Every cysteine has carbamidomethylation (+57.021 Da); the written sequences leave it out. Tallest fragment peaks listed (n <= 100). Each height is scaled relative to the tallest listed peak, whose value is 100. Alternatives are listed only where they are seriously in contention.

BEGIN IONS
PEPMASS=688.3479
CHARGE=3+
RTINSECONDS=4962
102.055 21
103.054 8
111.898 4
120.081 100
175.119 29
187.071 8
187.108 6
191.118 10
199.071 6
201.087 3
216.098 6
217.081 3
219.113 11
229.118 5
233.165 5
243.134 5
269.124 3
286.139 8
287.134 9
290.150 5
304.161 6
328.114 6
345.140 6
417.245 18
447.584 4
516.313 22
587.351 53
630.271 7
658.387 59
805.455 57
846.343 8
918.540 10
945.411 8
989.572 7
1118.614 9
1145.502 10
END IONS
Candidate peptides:
1. ADVSQESEVEALFAAVIER: secure
Mods: none
Monoisotopic mass: 2062.0219 Da
Mass error: +0.0 ppm
Cleavages seen: 14 of 18
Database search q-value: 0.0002
From protein: 3-oxoacyl-[acyl-carrier-protein] reductase (Synpcc7942_0684, Q31QF3)
Fragment matches:
y1 175.119
y2 304.161
y3 417.245
y4 516.313
y5 587.351
y6 658.387
y7 805.455
y8 918.540
y9 989.572
y10 1118.614
b2 187.071
b3 286.139
b6 630.271
b8 846.343
b9 945.411
b11 1145.502
y2-NH3 287.134
internal VS 187.108
internal FA-CO 191.118
internal ES-H2O 199.071
internal EA 201.087
internal SQ 216.098
internal ES 217.081
internal FA 219.113
internal EV 229.118
internal IE 243.134
internal FAA 290.150
internal SQE 345.140
imm. E 102.055
imm. F 120.081

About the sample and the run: In terms of species, the sample is from Synechococcus elongatus PCC 7942 = FACHB-805. Enzymatic digestion was performed using trypsin. For these measurements the instrument was Q Exactive.